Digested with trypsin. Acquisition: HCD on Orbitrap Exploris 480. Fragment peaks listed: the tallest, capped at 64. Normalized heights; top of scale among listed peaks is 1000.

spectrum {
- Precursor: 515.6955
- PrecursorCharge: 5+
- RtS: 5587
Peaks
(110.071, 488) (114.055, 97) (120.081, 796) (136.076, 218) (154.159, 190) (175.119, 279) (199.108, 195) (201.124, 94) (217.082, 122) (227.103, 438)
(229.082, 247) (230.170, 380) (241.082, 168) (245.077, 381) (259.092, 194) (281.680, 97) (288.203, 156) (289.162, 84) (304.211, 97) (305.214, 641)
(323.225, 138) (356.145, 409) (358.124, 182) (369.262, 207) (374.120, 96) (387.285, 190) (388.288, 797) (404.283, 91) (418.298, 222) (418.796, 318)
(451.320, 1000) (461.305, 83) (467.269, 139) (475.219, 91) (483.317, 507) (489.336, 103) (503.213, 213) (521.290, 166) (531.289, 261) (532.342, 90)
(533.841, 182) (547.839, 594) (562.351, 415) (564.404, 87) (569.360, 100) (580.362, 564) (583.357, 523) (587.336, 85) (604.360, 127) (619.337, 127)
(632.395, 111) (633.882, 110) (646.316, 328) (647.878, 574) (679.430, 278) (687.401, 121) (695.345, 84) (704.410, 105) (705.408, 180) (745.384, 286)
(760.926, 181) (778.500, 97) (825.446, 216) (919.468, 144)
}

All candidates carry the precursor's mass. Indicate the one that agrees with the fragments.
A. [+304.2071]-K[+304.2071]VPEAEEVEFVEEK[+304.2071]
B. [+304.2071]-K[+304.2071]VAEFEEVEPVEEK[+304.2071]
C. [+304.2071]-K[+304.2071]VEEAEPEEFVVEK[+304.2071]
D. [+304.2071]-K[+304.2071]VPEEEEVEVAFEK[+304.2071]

Answer: C
Totals of matched b and y ions: 5 for A, 5 for B, 13 for C and 5 for D.

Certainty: 99%
Annotated peaks:
F immonium: 120.081
int. EP-CO: 199.108
int. EP: 227.103
int. EE-H2O: 241.082
int. EE: 259.092
y2-H2O(2+): 281.680
cleaved tag: 305.214
int. EPE: 356.145
b1(2+): 369.262
b2(2+): 418.796
y1: 451.320
b3(2+): 483.317
int. PEEF: 503.213
b4(2+): 547.839
y2-H2O: 562.351
y2: 580.362
b5(2+): 583.357
b6(2+): 647.878
y3: 679.430
b7-H2O(2+): 687.401
b8(2+): 760.926
y4: 778.500
b9(2+): 825.446
y13(2+): 919.468